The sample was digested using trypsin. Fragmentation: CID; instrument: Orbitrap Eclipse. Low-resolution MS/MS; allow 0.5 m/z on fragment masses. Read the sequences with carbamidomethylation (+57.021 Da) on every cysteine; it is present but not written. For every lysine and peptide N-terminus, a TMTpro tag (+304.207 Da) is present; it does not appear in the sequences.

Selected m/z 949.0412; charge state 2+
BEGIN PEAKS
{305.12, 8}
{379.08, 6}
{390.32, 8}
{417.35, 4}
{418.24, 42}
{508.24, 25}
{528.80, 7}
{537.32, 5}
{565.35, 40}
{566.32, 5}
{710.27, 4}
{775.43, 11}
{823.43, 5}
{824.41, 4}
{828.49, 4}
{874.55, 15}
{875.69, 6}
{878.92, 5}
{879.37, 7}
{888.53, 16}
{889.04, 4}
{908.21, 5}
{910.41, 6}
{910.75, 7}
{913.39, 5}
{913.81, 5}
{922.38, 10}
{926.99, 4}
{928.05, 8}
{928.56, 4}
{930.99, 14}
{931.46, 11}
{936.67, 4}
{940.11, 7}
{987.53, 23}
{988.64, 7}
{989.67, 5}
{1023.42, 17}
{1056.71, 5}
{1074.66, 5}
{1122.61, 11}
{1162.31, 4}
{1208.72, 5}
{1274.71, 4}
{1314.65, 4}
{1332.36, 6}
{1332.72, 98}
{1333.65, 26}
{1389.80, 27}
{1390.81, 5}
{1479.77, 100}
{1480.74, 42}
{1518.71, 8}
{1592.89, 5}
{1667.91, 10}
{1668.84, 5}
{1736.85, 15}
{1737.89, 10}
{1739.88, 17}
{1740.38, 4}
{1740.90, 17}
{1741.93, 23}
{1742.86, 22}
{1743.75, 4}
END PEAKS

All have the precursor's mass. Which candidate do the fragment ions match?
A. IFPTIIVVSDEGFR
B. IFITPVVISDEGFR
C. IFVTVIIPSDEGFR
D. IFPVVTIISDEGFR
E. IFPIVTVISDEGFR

Option E. Matches among the b and y ions: 12 for A, 13 for B, 11 for C, 13 for D and 17 for E.

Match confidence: secure
Peak assignments: 1479.77 [y13] | 1332.72 [y12] | 418.24 [b1] | 1480.74 [y13 isotope] | 565.35 [b2] | 1389.80 [b10] | 1333.65 [y12 isotope] | 508.24 [y4] | 1023.42 [y9] | 874.55 [b5] | 1122.61 [y10] | 775.43 [b4] | 922.38 [y8] | 1518.71 [b11] | 390.32 [a1] | 305.12 [y2-NH3] | 940.11 [precursor-H2O(2+)] | 379.08 [y3] | 875.69 [b5 isotope] | 537.32 [a2] | 1390.81 [b10 isotope] | 566.32 [b2 isotope] | 1074.66 [b7] | 1056.71 [b7-H2O] | 823.43 [y7] | 1314.65 [y12-H2O] | 710.27 [y6] | 1274.71 [b9]